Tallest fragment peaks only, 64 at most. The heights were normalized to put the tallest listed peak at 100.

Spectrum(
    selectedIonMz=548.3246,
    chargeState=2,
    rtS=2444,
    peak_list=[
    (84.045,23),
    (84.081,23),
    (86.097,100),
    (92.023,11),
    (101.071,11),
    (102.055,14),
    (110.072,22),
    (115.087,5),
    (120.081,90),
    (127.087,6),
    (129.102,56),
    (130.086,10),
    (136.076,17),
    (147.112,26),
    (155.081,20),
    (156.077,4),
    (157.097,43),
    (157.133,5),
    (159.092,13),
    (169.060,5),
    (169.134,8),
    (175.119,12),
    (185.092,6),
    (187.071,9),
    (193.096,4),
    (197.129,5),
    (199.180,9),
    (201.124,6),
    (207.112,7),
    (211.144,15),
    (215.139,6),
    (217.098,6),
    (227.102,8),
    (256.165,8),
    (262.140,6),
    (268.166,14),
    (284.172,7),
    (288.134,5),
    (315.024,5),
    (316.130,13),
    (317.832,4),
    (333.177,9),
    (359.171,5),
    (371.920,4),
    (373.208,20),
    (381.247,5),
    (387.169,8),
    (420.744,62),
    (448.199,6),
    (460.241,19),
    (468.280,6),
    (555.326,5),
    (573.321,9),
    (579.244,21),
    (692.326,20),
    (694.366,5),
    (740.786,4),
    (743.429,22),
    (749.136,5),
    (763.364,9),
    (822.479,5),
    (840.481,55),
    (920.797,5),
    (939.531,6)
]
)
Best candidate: GVVPGILSPEK
Probability correct: 0.99
Modifications: none; Elemental formula: C50H86N12O15; Calculated monoisotopic mass: 1094.6336 Da; Intensity explained: 59%; Cleavages seen: 7 of 10; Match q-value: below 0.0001; Protein: dihydropyrimidinase (LOC103509550, A0A1S3D1S6); Position in protein: 378-388; Taxon: Diaphorina citri; Neutral mass: 1094.635 Da
Identified fragments:
y1 +K 147.11
y3 +PE 373.21
y4 +S 460.24
y5 +L 573.32
y7 +GI 743.43
y8 +P 840.48
y8++ 420.74
b2 +GV 157.10
b3 +V 256.17
y1-NH3 130.09
y8-H2O 822.48
a2 129.10
internal PG-CO 127.09
internal PG 155.08
internal VP-CO 169.13
internal SP 185.09
internal VP 197.13
internal LS 201.12
internal PE 227.10
internal PGI 268.17
internal PGIL 381.25
internal PGILS 468.28
imm E-H2O 84.05
imm K-NH3 84.08
imm L/I 86.10
imm E 102.06

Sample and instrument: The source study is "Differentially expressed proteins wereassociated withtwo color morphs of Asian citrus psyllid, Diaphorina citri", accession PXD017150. Sample source (organism): Diaphorina citri. Enzymatic digestion was performed using trypsin. Measurements were performed with Q Exactive as the instrument.